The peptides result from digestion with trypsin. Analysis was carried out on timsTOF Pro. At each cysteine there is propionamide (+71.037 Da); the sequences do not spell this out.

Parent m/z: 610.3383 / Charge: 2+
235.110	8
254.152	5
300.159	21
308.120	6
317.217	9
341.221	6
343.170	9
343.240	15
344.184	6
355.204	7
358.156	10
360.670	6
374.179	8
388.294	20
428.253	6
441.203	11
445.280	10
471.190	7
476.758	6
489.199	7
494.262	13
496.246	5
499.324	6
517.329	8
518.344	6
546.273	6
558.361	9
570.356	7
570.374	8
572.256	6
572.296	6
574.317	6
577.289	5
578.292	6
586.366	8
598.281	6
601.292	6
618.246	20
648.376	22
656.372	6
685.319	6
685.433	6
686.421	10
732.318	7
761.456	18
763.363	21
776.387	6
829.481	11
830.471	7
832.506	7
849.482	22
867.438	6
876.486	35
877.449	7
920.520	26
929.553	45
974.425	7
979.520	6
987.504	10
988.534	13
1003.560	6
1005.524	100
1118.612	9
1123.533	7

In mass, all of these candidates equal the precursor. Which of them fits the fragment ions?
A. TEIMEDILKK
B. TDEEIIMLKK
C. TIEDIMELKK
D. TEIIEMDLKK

Best fit: C
b and y ion matches: 4 for A, 2 for B, 9 for C and 4 for D.

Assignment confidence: 99%
Interpreted peaks:
y3+	388.294
y4+	517.329
y5+	648.376
y6+	761.456
y7+	876.486
y8+	1005.524
y9+	1118.612
b3+	344.184
b5+	572.296
y4-H2O+	499.324
y8-H2O+	987.504
y8-H2O++	494.262
b4-H2O+	441.203
b6-H2O+	685.319
int. EDIM	489.199